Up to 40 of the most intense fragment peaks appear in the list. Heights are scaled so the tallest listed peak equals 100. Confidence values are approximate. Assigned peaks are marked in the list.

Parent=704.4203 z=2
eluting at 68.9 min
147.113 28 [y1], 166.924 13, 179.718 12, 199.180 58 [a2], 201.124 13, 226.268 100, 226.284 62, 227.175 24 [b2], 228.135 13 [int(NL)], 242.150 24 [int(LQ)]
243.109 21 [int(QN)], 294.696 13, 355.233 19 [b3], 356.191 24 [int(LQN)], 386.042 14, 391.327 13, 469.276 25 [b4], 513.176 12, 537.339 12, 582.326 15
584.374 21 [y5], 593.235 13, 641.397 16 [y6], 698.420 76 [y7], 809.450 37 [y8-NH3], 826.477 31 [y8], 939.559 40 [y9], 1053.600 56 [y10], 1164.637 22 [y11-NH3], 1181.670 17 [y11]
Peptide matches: {"ILQNLQGGPNIIK": "99%"}
Error: +1.1 ppm
Backbone bonds with an ion: 8 of 12
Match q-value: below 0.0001
Protein: non-specific serine/threonine protein kinase (CHLRE_16g665600v5, A8JF80)
Position in protein: 87-99

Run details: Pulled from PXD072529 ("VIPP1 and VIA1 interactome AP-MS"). Species listed for the study: Synechocystis sp. PCC 6803 and Chlamydomonas reinhardtii. Sample conditions: extract: co-immunoprecipitation eluate, in-gel trypsin digest. Proteins were proteolysed with trypsin. Peptides were fragmented with HCD.